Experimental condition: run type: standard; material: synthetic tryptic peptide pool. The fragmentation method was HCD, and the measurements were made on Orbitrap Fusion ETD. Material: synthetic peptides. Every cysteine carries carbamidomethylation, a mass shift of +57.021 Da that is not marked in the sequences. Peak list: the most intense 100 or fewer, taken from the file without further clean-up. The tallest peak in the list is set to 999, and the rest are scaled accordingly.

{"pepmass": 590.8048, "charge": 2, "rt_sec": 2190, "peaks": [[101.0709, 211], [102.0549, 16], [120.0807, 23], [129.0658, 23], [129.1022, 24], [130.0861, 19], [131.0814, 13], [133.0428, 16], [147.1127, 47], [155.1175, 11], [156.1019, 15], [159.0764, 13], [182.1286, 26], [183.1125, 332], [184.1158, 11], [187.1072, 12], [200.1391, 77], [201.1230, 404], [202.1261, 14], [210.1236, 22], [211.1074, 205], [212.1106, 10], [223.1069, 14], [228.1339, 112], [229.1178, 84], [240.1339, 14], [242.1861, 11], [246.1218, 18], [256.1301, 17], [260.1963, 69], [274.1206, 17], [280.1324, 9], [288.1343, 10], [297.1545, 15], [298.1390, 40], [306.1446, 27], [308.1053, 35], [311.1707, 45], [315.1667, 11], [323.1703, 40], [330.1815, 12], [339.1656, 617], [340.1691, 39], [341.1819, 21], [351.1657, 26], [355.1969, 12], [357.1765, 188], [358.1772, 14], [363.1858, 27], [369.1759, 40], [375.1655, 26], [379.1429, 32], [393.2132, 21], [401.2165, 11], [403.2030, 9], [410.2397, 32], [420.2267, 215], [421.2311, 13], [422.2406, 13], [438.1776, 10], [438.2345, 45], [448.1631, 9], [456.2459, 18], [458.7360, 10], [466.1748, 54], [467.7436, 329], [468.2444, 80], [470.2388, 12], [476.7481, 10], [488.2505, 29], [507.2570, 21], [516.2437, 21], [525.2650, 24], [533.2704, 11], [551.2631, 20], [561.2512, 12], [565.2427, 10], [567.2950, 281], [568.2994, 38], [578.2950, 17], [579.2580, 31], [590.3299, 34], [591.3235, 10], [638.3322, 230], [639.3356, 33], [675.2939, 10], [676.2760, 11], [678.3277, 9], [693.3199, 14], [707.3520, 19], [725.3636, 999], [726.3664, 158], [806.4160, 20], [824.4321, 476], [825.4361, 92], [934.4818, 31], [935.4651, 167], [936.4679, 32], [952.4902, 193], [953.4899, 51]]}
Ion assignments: 101.0709 [Imm-Q], 102.0549 [a1], 120.0807 [Imm-F], 129.1022 [y1-H2O], 130.0861 [y1-NH3], 131.0814 [internal SA-CO], 133.0428 [Imm-C(cam)], 147.1127 [y1], 159.0764 [internal SA], 187.1072 [internal VS], 200.1391 [internal VQ-CO], 201.1230 [a2], 202.1261 [a2 isotope], 211.1074 [b2-H2O], 212.1106 [b2-H2O isotope], 228.1339 [internal VQ], 229.1178 [b2], 242.1861 [y2-H2O], 246.1218 [internal CL-CO], 260.1963 [y2], 274.1206 [internal CL], 288.1343 [internal SAF-H2O], 297.1545 [internal QVS-H2O], 306.1446 [internal SAF], 308.1053 [internal FC], 315.1667 [internal QVS], 339.1656 [b3-H2O], 340.1691 [b3-H2O isotope], 357.1765 [b3], 358.1772 [b3 isotope], 363.1858 [y6++], 379.1429 [internal AFC], 403.2030 [y3-NH3], 420.2267 [y3], 421.2311 [y3 isotope], 438.2345 [b4-H2O], 456.2459 [b4], 466.1748 [internal SAFC], 467.7436 [y8-H2O++], 468.2444 [y8-H2O++ isotope], 476.7481 [y8++], 525.2650 [b5-H2O], 567.2950 [y4], 568.2994 [y4 isotope], 638.3322 [y5], 639.3356 [y5 isotope], 707.3520 [y6-H2O], 725.3636 [y6], 726.3664 [y6 isotope], 806.4160 [y7-H2O], 824.4321 [y7], 825.4361 [y7 isotope], 934.4818 [y8-H2O], 935.4651 [y8-NH3], 936.4679 [y8-NH3 isotope], 952.4902 [y8], 953.4899 [y8 isotope]
Likeliest peptide: EVQVSAFCLK
Confidence: near certain
Mods: only the fixed ones
Chemical formula: C52H85N13O16S
Mass error: -0.6 ppm
Share of listed intensity explained: 84%
Cleavages seen: 8 of 9
Precursor neutral mass: 1179.595 Da
Residues the ladder does not order: E1-V2